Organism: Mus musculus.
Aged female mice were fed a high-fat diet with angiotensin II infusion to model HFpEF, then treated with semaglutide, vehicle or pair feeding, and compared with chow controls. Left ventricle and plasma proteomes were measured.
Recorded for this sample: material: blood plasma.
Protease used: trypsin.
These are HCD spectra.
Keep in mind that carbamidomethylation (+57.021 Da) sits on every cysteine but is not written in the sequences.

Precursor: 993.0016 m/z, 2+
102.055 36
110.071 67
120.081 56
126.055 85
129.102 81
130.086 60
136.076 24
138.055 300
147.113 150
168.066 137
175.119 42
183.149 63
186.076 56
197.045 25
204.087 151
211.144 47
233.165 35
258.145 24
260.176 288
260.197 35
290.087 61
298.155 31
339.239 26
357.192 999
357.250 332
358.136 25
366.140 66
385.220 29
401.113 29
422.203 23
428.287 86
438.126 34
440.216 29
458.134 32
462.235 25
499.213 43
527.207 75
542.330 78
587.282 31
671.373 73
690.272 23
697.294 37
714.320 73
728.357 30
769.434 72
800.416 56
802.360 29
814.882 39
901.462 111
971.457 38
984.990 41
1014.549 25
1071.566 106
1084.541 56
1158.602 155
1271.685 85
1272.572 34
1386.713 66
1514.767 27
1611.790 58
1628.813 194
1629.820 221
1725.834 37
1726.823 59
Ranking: unknown